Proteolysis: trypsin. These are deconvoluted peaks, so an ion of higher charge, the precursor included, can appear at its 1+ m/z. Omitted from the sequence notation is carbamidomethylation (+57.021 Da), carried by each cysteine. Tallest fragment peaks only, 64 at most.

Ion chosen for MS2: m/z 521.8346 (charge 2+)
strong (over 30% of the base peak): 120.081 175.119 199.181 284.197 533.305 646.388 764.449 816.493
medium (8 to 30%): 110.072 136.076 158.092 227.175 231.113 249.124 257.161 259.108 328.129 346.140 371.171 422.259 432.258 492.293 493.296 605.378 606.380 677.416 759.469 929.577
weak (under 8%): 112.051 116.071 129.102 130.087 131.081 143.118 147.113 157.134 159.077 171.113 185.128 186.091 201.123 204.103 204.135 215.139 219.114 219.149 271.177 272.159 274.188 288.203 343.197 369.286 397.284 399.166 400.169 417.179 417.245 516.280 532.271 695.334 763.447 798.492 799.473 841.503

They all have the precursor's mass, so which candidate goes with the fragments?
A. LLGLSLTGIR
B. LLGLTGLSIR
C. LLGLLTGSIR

C
Number of matched b and y ions: 9 for A, 9 for B and 11 for C.

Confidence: secure, 99%
Explained peaks: 175.119 is y1; 288.203 is y2; 432.258 is y4; 533.305 is y5; 646.388 is y6; 759.469 is y7; 816.493 is y8; 929.577 is y9; 227.175 is b2; 284.197 is b3; 397.284 is b4; 158.092 is y1-NH3; 271.177 is y2-NH3; 516.280 is y5-NH3; 799.473 is y8-NH3; 199.181 is a2; 369.286 is a4; 131.081 is int TG-CO; 143.118 is int LG-CO; 159.077 is int TG; 171.113 is int LG; 201.123 is int SI; 215.139 is int LT; 272.159 is int LTG